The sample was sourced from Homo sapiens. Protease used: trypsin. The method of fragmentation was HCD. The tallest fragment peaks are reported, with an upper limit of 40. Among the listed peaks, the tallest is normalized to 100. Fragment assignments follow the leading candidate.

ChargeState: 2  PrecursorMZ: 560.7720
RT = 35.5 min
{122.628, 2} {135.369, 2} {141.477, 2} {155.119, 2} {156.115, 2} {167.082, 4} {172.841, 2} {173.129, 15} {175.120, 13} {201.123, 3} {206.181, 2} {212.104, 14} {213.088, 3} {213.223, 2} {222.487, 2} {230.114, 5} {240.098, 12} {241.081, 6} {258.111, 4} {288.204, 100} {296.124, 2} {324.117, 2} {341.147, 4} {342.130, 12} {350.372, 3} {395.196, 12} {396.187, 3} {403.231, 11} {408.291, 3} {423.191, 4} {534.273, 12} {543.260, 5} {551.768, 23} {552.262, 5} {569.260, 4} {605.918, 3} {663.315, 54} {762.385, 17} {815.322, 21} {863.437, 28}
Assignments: y1 +R 175.120 | y2 +I 288.204 | y3 +D 403.231 | y4 +M 534.273 | y5 +E 663.315 | y6 +V 762.385 | y7 +T 863.437 | b2 +QE 258.111 | b2-H2O 240.098 | b2-NH3 241.081 | b3-H2O 341.147 | b3-NH3 342.130 | b5-H2O 569.260 | b7-H2O 815.322 | a2 230.114 | p-H2O++ 551.768 | p-NH3++ 552.262 | int TV-CO 173.129 | int TV 201.123
Rank 1: QETVEMDIR
Probability correct: 99%
PTMs: none; Chemical formula: C45H77N13O18S; Explained intensity: 82%; From protein: Intraflagellar transport protein 57 homolog (IFT57, Q9NWB7); Residues: 385-393; Species: Homo sapiens; Precursor neutral mass: 1119.529 Da